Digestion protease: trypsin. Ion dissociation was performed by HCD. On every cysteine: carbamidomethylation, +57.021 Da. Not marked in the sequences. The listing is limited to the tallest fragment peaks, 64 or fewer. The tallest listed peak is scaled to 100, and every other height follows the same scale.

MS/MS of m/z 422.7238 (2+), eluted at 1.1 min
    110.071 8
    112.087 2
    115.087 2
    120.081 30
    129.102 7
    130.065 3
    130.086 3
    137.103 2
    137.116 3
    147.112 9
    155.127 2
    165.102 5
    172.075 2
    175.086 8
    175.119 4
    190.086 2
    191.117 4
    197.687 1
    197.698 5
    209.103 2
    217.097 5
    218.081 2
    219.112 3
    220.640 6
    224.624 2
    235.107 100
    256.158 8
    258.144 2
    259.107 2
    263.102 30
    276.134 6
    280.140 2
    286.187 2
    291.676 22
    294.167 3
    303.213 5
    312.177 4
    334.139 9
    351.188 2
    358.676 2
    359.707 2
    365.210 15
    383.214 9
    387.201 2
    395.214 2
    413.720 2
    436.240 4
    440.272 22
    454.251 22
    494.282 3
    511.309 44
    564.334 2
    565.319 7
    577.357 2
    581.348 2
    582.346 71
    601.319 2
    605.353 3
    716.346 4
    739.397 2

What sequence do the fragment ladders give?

A neutral mass of 843.433 Da follows from the precursor at m/z 422.7238 with charge 2+.

y ladder from the C-terminus, baseline water + proton = 19.018:
y1 147.112: +128.094 = K
y2 303.213: +156.101 = R
y3 440.272: +137.059 = H
y4 511.309: +71.037 = A
y5 582.346: +71.037 = A
From the final y ion to the whole peptide (MH+): 262.09 = a mass that would fit D + F, or M + M

Starting from a proton (1.007), the b series reads from the N-terminus:
b2 263.102: +262.095 = a mass that would fit D + F, or M + M
b3 334.139: +71.037 = A

Result: <262.095>AAHRK, incomplete where a mass is shown.

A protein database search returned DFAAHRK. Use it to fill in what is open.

The gap of 262.095 is DF, calculated 262.095.
Its calculated mass is 843.435 Da, and the precursor gives 843.433.

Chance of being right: 99%
Marked peaks:
110.07  Imm-H
112.09  Imm-R-NH3
120.08  Imm-F
129.10  y1-H2O
130.09  y1-NH3
147.11  y1
191.12  int FA-CO
209.10  int AH
219.11  int FA
235.11  a2
256.16  y4²⁺
263.10  b2
280.14  int AAH
286.19  y2-NH3
291.68  y5²⁺
294.17  int HR
303.21  y2
334.14  b3
365.21  y6²⁺
413.72  prec-H2O²⁺
436.24  int AAHR
440.27  y3
494.28  y4-NH3
511.31  y4
565.32  y5-NH3
582.35  y5